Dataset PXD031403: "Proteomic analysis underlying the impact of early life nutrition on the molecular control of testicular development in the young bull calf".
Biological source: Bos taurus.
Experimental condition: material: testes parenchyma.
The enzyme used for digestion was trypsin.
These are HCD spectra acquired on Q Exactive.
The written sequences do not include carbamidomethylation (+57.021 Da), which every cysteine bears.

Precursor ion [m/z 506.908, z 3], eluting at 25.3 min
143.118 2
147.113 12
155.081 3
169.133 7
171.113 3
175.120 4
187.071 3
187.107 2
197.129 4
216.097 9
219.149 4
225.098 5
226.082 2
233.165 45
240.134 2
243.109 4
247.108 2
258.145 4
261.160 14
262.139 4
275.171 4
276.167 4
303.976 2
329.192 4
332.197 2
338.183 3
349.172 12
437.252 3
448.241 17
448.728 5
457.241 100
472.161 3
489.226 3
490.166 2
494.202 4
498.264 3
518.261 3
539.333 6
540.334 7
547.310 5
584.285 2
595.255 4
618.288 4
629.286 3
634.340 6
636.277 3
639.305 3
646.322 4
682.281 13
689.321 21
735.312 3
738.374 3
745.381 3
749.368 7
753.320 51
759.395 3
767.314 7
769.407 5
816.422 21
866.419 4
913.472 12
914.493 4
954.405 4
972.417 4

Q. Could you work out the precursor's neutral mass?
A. In daltons, 1517.702, from (m/z − 1.00728) × 3.

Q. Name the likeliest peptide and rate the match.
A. ISHVM(+15.99)GEDSVVSDK
Confidence in the match: 99%

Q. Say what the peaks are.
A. 147.113: y1, 262.139: y2, 338.183: b3, 349.172: y3, 437.252: b4, 448.241: y4, 547.310: y5, 584.285: b5, 634.340: y6, 749.368: y7, 954.405: b9-H2O, 972.417: b9

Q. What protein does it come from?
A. Wings apart-like protein homolog (WAPL, E1BGC3), residues 117 to 130.

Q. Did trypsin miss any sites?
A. There are none.

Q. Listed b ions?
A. b3, b4, b5 and b9.